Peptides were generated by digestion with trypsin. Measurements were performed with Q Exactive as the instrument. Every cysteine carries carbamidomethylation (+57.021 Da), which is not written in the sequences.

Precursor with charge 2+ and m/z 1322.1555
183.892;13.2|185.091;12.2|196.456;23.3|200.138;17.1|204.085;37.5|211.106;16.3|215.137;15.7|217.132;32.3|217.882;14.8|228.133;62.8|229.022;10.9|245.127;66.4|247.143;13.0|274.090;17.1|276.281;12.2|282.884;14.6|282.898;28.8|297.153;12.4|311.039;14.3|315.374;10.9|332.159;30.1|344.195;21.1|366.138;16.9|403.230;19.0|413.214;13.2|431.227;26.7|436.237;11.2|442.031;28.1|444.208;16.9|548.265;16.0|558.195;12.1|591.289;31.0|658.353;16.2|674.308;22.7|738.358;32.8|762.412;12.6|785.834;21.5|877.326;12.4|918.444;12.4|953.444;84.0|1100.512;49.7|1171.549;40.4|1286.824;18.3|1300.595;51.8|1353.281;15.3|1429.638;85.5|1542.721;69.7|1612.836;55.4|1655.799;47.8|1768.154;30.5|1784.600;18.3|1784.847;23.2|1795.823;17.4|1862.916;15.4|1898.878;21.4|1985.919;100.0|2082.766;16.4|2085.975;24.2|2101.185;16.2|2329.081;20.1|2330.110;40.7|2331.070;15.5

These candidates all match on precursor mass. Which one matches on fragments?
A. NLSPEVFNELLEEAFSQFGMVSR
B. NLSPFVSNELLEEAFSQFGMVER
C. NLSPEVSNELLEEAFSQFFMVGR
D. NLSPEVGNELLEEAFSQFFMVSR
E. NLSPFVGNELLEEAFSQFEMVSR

Option B: NLSPFVSNELLEEAFSQFGMVER. Number of matched b and y ions: 2 for A, 16 for B, 2 for C, 2 for D and 4 for E.

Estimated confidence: 0.90
Matched peaks: 185.091 = int(SP) | 200.138 = a2 | 211.106 = b2-NH3 | 217.132 = int(PF-CO) | 228.133 = b2 | 245.127 = int(PF) | 247.143 = int(FV) | 297.153 = b3-H2O | 332.159 = int(SPF) | 344.195 = int(PFV) | 403.230 = y3 | 431.227 = int(SPFV) | 444.208 = int(SNEL) | 591.289 = y5 | 658.353 = b6 | 674.308 = int(PFVSNE) | 738.358 = y6 | 953.444 = y8 | 1100.512 = y9 | 1171.549 = y10 | 1300.595 = y11 | 1429.638 = y12 | 1542.721 = y13 | 1655.799 = y14 | 1784.847 = y15 | 1898.878 = y16 | 1985.919 = y17 | 2329.081 = y20